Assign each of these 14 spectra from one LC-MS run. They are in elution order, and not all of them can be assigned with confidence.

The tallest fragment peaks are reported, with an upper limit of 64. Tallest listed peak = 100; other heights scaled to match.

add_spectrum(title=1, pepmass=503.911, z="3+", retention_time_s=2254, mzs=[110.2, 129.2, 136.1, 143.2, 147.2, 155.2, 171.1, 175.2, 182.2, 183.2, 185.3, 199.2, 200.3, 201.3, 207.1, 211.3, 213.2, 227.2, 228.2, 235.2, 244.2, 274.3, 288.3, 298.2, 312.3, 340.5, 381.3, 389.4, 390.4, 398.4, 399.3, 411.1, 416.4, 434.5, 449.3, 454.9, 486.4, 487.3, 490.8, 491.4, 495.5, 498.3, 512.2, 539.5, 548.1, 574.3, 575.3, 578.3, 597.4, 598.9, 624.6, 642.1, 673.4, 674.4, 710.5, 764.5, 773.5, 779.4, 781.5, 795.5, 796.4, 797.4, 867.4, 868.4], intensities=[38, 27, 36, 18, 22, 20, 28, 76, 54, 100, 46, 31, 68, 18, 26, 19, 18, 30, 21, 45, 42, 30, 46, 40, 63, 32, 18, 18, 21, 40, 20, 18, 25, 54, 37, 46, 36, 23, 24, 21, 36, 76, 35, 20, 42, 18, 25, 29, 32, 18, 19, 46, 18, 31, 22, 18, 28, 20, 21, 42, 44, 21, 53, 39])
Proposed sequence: QVSTNLAW(+31.99)EHHR
ID confidence: 90%
Intensity explained: 33%
Peaks accounted for: 110.2 is immonium H; 175.2 is y1; 200.3 is a2; 312.3 is y2; 416.4 is b4; 434.5 is y6++; 449.3 is y3; 490.8 is y7++; 498.3 is precursor-H2O+++; 548.1 is y8++; 578.3 is y4; 642.1 is y10++; 779.4 is y5-NH3; 796.4 is y5; 797.4 is y5 13C; 867.4 is y6

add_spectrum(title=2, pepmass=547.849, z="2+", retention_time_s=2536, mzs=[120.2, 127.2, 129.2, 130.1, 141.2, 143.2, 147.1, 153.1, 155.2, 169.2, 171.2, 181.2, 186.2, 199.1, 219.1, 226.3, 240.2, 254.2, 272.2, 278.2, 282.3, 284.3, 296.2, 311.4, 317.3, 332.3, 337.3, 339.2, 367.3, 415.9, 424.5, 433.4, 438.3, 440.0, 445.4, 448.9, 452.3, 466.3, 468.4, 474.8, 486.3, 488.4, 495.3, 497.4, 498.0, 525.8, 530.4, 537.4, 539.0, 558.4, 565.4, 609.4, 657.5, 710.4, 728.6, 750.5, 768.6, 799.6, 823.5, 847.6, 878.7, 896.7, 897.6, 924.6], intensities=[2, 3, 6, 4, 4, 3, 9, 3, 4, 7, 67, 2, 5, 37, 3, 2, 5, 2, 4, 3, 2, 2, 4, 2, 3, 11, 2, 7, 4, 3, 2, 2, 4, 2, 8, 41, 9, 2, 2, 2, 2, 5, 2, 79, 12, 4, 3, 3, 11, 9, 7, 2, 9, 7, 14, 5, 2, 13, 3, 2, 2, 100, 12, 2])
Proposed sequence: TPPAAVLLK(+57.02)K
ID confidence: 90%
Intensity explained: 76%
Peaks accounted for: 129.2 is y1-H2O; 147.1 is y1; 171.2 is a2; 181.2 is b2-H2O; 199.1 is b2; 278.2 is b3-H2O; 296.2 is b3; 332.3 is y2; 339.2 is a4; 367.3 is b4; 438.3 is b5; 445.4 is y3; 448.9 is y8++; 497.4 is y9++; 537.4 is b6; 539.0 is precursor-H2O++; 558.4 is y4; 657.5 is y5; 728.6 is y6; 799.6 is y7; 878.7 is y8-H2O; 896.7 is y8; 897.6 is y8 13C

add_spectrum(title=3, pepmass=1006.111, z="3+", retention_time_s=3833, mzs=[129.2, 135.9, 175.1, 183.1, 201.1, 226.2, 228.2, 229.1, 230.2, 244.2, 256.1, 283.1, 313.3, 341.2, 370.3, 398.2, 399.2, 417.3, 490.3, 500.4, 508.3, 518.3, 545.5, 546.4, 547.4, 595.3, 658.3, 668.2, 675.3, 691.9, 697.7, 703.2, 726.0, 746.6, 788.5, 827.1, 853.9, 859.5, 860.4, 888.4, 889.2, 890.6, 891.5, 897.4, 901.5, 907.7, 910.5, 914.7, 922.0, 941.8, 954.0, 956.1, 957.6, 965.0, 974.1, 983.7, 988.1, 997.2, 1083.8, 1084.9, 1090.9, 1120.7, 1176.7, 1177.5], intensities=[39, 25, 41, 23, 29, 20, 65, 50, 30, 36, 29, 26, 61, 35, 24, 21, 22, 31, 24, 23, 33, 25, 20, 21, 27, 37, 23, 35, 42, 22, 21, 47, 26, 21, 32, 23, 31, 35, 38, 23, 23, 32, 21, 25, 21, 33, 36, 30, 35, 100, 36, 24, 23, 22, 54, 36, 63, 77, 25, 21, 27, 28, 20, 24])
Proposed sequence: LGGLGGDYDGDTGSANC(+57.02)PMSTEALEENRK picked at isotope +2
ID confidence: 90%
Intensity explained: 24%; From protein: Putative DNA-directed RNA polymerase beta subunit 4 (SPN3US_0240, G5DEY3)
Peaks accounted for: 129.2 is y1-H2O; 135.9 is immonium Y; 228.2 is b3; 341.2 is b4; 370.3 is a5; 398.2 is b5; 399.2 is y3-H2O; 417.3 is y3; 545.5 is y9++; 546.4 is y4; 658.3 is y5-NH3; 675.3 is y5; 726.0 is b16++; 788.5 is y6; 859.5 is y7; 1083.8 is y20++; 1176.7 is y10

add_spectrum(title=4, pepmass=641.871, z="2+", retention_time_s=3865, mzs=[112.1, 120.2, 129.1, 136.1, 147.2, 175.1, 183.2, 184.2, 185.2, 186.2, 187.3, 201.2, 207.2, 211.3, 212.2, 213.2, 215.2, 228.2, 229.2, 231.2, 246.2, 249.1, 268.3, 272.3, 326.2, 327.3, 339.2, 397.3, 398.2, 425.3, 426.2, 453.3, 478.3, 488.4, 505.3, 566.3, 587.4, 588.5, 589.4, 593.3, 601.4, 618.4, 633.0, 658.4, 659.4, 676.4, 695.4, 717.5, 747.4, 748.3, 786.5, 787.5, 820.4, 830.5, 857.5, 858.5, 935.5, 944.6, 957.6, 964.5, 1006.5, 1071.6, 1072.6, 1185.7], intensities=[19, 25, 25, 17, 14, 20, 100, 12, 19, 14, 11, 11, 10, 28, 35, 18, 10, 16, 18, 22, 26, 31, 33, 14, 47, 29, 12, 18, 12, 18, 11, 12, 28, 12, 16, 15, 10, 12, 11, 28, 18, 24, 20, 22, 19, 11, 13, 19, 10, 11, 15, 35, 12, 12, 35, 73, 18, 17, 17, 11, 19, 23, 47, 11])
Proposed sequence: (+26.02)-ALGANLVLTEGAK
ID confidence: 90%
Intensity explained: 33%
Peaks accounted for: 129.1 is y1-H2O; 147.2 is y1; 183.2 is a2; 201.2 is y2-NH3; 211.3 is b2; 268.3 is b3; 339.2 is b4; 425.3 is a5; 453.3 is b5; 505.3 is y5; 566.3 is b6; 601.4 is y6-NH3; 618.4 is y6; 633.0 is precursor-H2O++; 717.5 is y7; 830.5 is y8; 944.6 is y9; 1072.6 is y11; 1185.7 is y12

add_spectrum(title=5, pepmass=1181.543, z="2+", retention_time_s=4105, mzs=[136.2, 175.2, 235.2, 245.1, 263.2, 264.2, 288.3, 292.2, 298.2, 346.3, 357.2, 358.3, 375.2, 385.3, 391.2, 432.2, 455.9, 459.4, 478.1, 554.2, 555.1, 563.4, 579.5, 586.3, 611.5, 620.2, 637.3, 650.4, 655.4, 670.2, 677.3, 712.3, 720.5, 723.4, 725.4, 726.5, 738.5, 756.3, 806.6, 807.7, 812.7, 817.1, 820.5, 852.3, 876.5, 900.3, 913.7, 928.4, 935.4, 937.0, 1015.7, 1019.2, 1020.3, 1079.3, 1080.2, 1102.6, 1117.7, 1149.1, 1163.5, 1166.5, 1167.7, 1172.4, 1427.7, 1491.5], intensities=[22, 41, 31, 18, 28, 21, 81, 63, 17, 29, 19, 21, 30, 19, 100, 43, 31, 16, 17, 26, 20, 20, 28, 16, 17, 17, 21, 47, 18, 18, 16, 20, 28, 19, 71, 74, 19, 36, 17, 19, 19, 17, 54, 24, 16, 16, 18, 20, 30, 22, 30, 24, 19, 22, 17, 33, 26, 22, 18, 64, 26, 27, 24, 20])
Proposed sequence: VYQYTTNPDISSGDGIAM(+15.99)AWR picked at isotope +1
ID confidence: 99%
Intensity explained: 40%
Peaks accounted for: 136.2 is immonium Y; 175.2 is y1; 235.2 is a2; 245.1 is b2-H2O; 263.2 is b2; 391.2 is b3; 432.2 is y3; 554.2 is b4; 579.5 is y4; 637.3 is b5-H2O; 650.4 is y5; 655.4 is b5; 738.5 is b6-H2O; 756.3 is b6; 820.5 is y7; 852.3 is b7-H2O; 935.4 is y8; 1079.3 is y10; 1080.2 is y10 13C; 1166.5 is y11; 1167.7 is y11 13C; 1491.5 is y14

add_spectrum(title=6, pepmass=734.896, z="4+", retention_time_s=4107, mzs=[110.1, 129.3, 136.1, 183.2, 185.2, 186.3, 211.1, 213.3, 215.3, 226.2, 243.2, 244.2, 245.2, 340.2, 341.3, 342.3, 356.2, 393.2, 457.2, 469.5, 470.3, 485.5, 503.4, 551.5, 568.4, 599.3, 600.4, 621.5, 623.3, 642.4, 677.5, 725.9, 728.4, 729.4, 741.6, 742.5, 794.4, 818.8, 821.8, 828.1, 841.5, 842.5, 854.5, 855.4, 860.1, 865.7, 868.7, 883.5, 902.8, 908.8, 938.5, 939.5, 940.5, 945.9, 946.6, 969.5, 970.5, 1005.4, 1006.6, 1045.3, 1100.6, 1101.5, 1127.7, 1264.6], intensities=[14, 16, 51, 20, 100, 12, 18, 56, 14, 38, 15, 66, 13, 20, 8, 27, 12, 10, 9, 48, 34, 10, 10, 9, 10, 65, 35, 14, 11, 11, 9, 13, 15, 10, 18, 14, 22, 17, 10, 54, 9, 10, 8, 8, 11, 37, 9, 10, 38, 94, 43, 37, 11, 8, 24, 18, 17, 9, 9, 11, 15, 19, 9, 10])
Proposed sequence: VLEITGPHSYEQVLQHVHHYVPKPK picked at isotope +1
ID confidence: 80%
Next best: VLEITGPHSYEQVLEHVHHYVPKPK (prob. 15%)
More than one peptide fits the precursor and some of the fragments.
Peaks accounted for for the leading candidate: 110.1 is immonium H; 129.3 is y1-H2O; 136.1 is immonium Y; 185.2 is a2; 213.3 is b2; 226.2 is y2-H2O; 244.2 is y2; 342.3 is b3; 469.5 is y4; 503.4 is y8++; 551.5 is y5-NH3; 568.4 is y5; 621.5 is y10++; 794.4 is y20+++; 828.1 is y21+++; 865.7 is y22+++; 868.7 is y7; 908.8 is y23+++; 946.6 is y24+++; 1045.3 is y17++

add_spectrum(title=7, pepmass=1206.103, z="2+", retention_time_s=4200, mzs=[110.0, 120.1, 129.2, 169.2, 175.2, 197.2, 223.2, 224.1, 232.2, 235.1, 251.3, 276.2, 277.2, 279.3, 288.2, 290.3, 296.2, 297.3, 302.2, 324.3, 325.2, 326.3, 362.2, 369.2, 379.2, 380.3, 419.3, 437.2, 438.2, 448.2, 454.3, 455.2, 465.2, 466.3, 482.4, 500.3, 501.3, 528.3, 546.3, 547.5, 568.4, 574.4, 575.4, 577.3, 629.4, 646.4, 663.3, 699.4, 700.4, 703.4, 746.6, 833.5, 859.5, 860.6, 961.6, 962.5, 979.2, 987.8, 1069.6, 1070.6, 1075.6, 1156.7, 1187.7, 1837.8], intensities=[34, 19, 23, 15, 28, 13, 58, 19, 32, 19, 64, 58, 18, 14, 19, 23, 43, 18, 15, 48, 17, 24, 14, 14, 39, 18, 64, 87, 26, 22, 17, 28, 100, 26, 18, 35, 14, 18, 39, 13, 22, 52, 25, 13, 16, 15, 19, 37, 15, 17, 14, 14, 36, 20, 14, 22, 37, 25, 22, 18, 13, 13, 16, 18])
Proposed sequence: HIWHPYTSMTSPLPVYPVER picked at isotope +1
ID confidence: 99%
Intensity explained: 40%
Peaks accounted for: 175.2 is y1; 223.2 is a2; 251.3 is b2; 419.3 is b3-H2O; 437.2 is b3; 438.2 is b3 13C; 482.4 is y4-H2O; 500.3 is y4; 501.3 is y4 13C; 546.3 is a4; 574.4 is b4; 575.4 is b4 13C; 629.4 is y11++; 646.4 is y5-NH3; 663.3 is y5; 859.5 is y7; 860.6 is y7 13C; 987.8 is y17++; 1069.6 is y9; 1070.6 is y9 13C; 1156.7 is y10

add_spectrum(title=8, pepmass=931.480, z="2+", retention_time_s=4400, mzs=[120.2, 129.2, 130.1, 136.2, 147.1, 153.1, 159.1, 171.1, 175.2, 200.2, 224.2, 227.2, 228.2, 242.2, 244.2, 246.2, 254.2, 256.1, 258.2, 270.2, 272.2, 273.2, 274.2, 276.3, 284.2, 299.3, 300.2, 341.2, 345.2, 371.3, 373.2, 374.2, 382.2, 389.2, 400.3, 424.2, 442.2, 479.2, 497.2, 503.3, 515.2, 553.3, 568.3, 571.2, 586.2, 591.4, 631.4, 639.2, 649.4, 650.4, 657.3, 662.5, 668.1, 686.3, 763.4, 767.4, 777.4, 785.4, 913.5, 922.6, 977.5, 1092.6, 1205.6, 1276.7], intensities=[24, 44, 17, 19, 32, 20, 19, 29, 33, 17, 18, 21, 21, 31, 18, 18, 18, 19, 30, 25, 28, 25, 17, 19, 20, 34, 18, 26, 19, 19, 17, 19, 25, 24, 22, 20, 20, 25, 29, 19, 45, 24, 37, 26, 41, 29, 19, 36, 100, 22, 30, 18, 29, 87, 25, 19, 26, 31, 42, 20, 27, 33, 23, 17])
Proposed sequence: (+42.01)-AGAGTDAAIDSLKPYLEK
ID confidence: 90%
Intensity explained: 46%
Peaks accounted for: 136.2 is immonium Y; 147.1 is y1; 153.1 is b2-H2O; 171.1 is b2; 224.2 is b3-H2O; 242.2 is b3; 276.3 is y2; 299.3 is b4; 371.3 is y3-H2O; 382.2 is b5-H2O; 389.2 is y3; 400.3 is b5; 497.2 is b6-H2O; 515.2 is b6; 568.3 is b7-H2O; 586.2 is b7; 631.4 is y5-H2O; 639.2 is b8-H2O or y11++; 649.4 is y5; 650.4 is y5 13C; 657.3 is b8; 777.4 is y6; 922.6 is precursor-H2O++; 977.5 is y8; 1092.6 is y9; 1205.6 is y10; 1276.7 is y11

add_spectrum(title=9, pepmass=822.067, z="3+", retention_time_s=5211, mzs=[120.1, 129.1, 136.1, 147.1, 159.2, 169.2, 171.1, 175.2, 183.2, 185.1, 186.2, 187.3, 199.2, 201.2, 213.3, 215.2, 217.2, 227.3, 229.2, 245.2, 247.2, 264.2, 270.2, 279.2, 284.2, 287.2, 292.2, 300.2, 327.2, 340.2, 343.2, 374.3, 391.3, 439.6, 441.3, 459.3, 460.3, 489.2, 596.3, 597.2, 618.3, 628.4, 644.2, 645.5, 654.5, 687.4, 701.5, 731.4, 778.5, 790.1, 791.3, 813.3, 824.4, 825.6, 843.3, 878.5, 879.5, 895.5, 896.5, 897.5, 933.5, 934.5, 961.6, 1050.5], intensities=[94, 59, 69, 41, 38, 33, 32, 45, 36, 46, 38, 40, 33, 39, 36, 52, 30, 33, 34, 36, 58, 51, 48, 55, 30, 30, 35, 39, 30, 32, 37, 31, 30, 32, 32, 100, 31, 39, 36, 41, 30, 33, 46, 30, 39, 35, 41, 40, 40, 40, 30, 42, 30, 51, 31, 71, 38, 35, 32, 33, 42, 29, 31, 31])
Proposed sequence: QYVDEFDGNIASFVFSGKPGTGK picked at isotope +1
ID confidence: 90%
Intensity explained: 27%
Peaks accounted for: 120.1 is immonium F; 129.1 is y1-H2O; 136.1 is immonium Y; 147.1 is y1; 264.2 is a2; 292.2 is b2; 391.3 is b3; 459.3 is y5; 460.3 is y5 13C; 644.2 is y7; 731.4 is y8; 878.5 is y9; 879.5 is y9 13C

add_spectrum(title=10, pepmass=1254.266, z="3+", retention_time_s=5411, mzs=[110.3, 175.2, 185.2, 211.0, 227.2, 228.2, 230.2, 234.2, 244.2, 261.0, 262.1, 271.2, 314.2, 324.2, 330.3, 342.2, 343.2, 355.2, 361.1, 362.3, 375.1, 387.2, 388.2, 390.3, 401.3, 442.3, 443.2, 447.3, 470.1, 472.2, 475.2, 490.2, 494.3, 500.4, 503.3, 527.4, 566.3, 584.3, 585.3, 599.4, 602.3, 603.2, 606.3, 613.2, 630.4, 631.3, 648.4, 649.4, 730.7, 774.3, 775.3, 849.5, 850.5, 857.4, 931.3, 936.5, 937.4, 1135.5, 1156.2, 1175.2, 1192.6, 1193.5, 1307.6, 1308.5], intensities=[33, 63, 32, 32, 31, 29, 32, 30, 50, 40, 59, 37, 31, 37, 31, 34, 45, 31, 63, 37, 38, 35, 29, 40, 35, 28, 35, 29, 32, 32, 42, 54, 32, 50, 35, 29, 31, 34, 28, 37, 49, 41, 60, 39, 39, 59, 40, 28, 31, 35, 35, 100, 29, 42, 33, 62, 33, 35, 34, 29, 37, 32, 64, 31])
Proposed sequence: LDNFGTPEYSEPGSGGFVGDTLLVN(+0.98)GAQSPYVEVSR picked at isotope +1
ID confidence: 80%
Next best: LDNFGTPEYSEPGSGGFVGDTLLVNGAQSPYVEVSR picked at isotope +2 (prob. 10%)
The 1 Da shift has two readings: isotope or deamidation.
Peaks accounted for for the leading candidate: 175.2 is y1; 262.1 is y2; 343.2 is b3; 361.1 is y3; 490.2 is b4 or y4; 648.4 is b6; 849.5 is y7; 850.5 is y7 13C; 936.5 is y8; 937.4 is y8 13C; 1135.5 is y10; 1192.6 is y11; 1193.5 is y11 13C; 1307.6 is y12; 1308.5 is y12 13C

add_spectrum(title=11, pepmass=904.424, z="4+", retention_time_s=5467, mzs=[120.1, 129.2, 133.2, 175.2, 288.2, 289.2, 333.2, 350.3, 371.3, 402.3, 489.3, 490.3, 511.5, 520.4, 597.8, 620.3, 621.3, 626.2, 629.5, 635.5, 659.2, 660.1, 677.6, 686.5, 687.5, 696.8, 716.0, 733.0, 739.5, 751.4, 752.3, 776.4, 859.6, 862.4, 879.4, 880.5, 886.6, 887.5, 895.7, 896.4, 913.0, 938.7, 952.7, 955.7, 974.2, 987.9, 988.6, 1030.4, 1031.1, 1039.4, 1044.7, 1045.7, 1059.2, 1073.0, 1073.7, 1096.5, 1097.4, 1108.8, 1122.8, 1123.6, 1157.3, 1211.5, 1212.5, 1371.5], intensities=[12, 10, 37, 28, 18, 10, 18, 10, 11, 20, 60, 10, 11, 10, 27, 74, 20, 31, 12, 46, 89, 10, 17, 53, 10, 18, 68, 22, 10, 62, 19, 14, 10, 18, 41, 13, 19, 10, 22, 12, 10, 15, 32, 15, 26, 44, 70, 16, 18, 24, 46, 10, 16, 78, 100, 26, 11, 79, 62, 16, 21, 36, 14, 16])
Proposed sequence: VRDEFETFFHRPQTLALGVC(+57.02)N(+0.98)GC(+57.02)QMMSNLR
ID confidence: 98%
Intensity explained: 63%
Peaks accounted for: 120.1 is immonium F; 175.2 is y1; 288.2 is y2; 371.3 is b3; 402.3 is y3; 489.3 is y4; 490.3 is y4 13C; 520.4 is y8++; 620.3 is y5; 621.3 is y5 13C; 635.5 is b15+++; 659.2 is b16+++; 686.5 is y11++; 696.8 is b17+++; 716.0 is b18+++; 733.0 is b11++; 751.4 is y6; 752.3 is y6 13C; 776.4 is b6; 859.6 is b22+++; 862.4 is y7-NH3; 879.4 is y7; 880.5 is y7 13C; 913.0 is y16++ or b23+++; 952.7 is b15++; 955.7 is b24+++; 987.9 is b16++; 1039.4 is y8; 1044.7 is b17++; 1073.0 is b18++; 1096.5 is y9; 1097.4 is y9 13C; 1122.8 is b19++; 1211.5 is y10; 1212.5 is y10 13C; 1371.5 is y11

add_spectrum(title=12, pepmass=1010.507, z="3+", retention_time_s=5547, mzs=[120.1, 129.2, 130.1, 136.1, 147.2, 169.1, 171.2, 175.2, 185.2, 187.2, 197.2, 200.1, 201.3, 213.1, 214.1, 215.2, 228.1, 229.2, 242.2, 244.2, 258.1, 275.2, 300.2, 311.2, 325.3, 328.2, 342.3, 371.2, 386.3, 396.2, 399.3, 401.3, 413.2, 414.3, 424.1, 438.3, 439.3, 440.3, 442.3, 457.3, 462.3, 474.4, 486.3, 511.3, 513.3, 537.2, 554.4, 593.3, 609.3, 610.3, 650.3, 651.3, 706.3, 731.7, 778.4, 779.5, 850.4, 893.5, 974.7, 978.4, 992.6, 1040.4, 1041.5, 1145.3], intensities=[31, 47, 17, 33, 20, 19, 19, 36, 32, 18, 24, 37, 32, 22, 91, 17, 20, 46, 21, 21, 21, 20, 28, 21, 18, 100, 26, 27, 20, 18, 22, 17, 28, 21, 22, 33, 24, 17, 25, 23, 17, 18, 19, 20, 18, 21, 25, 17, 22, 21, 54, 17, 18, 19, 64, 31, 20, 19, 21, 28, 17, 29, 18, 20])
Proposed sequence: VNNIGEIAAAGADM(+15.99)FVAGSAIFDKPDYKK picked at isotope +1
ID confidence: 90%
Intensity explained: 43%
Peaks accounted for: 120.1 is immonium F; 129.2 is y1-H2O; 136.1 is immonium Y; 147.2 is y1; 214.1 is b2; 275.2 is y2; 328.2 is b3; 413.2 is a4; 438.3 is y3; 609.3 is b6-H2O; 650.3 is y5; 651.3 is y5 13C; 778.4 is y6; 779.5 is y6 13C; 850.4 is b18-H2O++; 893.5 is y7; 974.7 is y17++; 992.6 is b11-H2O; 1040.4 is y8; 1041.5 is y8 13C; 1145.3 is y22++

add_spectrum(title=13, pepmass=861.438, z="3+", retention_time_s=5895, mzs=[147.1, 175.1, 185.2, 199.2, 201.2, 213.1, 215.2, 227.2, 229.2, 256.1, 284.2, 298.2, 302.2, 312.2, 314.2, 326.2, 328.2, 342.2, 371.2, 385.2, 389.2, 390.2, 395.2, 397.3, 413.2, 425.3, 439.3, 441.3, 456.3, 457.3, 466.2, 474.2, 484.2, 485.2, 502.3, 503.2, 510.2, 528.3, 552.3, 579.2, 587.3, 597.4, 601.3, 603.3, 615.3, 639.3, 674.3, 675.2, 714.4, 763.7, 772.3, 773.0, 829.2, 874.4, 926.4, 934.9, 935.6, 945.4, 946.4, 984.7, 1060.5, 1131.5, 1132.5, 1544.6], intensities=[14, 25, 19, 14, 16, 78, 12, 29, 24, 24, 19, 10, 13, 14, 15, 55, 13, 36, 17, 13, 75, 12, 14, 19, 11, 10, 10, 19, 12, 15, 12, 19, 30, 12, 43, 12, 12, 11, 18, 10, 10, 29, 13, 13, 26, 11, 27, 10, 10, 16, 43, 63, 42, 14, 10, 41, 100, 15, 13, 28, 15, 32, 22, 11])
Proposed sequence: SSVDILVPDLPESVADATVATW(+31.99)HK
ID confidence: 35%
Next best: SSVDILVPDLPESVADATVAW(+31.99)THK (prob. 5%); anything else (prob. 60%)
The peaks leave doubt about the order of one residue pair.
Peaks accounted for for the leading candidate: 147.1 is y1; 175.1 is b2; 256.1 is b3-H2O; 284.2 is y2; 302.2 is y4++; 371.2 is b4-H2O; 389.2 is b4; 390.2 is b4 13C; 474.2 is a5; 484.2 is y3-H2O or b5-H2O; 502.3 is y3 or b5; 587.3 is a6; 597.4 is b6-H2O; 603.3 is y4; 615.3 is b6; 674.3 is y5; 675.2 is y5 13C; 714.4 is b7; 772.3 is y14++; 829.2 is y15++; 874.4 is y7; 934.9 is y17++; 945.4 is y8; 984.7 is y18++; 1060.5 is y9; 1131.5 is y10; 1132.5 is y10 13C

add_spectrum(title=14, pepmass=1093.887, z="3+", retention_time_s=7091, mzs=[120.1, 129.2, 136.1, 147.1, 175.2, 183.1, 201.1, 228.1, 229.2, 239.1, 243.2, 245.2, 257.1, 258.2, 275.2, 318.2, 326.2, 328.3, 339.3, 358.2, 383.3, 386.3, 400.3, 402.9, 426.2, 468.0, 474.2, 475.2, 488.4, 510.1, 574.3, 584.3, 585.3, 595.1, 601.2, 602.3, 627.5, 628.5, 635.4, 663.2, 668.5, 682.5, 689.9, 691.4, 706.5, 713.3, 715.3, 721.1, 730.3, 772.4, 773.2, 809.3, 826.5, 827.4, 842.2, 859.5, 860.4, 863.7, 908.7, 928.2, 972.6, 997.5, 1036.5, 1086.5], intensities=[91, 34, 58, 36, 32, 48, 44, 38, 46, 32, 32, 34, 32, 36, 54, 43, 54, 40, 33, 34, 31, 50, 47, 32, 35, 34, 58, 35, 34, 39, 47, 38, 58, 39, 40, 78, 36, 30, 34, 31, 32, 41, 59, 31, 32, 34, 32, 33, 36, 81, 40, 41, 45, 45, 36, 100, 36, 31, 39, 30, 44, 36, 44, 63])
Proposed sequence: KVQLDNQPIDFTSFMADLENLSGLQAQQK picked at isotope +1
ID confidence: 98%
Intensity explained: 35%
Peaks accounted for: 120.1 is immonium F; 147.1 is y1; 228.1 is b2; 257.1 is y2-H2O; 275.2 is y2; 328.3 is a3; 474.2 is y4; 584.3 is b5; 602.3 is y5; 715.3 is y6; 772.4 is y7; 773.2 is y7 13C; 826.5 is b7; 859.5 is y8; 860.4 is y8 13C; 972.6 is y9; 1036.5 is b9; 1086.5 is y10

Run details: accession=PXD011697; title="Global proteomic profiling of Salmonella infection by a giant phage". Source organism: Salmonella phage SPN3US. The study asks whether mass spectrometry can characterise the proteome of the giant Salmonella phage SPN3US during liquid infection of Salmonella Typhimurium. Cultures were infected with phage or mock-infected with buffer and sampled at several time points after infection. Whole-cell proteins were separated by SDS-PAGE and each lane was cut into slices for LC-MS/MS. Conditions of this sample: material: cells; medium: M9CA medium with glucose. Cleavage enzyme: trypsin. The peptides were measured on Orbitrap Fusion Lumos. Fragment masses are of low resolution, good to about 0.5 m/z.